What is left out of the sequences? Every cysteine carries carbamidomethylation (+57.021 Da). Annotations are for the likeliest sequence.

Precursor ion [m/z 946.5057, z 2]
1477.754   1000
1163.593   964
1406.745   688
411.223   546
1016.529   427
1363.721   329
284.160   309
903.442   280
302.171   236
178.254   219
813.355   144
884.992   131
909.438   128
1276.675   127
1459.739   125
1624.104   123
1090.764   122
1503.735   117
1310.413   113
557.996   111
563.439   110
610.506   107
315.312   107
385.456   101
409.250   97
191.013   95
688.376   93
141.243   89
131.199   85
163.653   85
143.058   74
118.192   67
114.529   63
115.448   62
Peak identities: 411.223 -> y3, 903.442 -> y7, 1016.529 -> y8, 1163.593 -> y9, 1276.675 -> y10, 1363.721 -> y11, 1477.754 -> y12, 302.171 -> b3, 1459.739 -> y12-H2O, 284.160 -> b3-H2O
Hits:
1) STLINSLFLTDLYPER(+10), secure
Formula: C80[13C]6H136N16[15N]4O27
Theoretical neutral mass: 1890.9966 Da
Mass error: +0.1 ppm
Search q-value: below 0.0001
Source protein: Septin-2 (SEPTIN2, Q15019)
Residues: 51-66
Measured neutral mass: 1890.997 Da
Order not shown by the fragments: S1-L3, T10-Y13, P14-R16

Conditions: Material from Homo sapiens was analysed. Conditions of this sample: strain: Jurkat T cells with heavy-labelled Raji B cells; material: PD-1-OST affinity-purified complexes from cell lysate; extract: Strep-Tactin affinity purification. Proteins were cut into peptides with trypsin. Instrument = Orbitrap Fusion Lumos. Peaks come from MaxQuant's processed lists, in which most multiply charged fragments are given as 1+.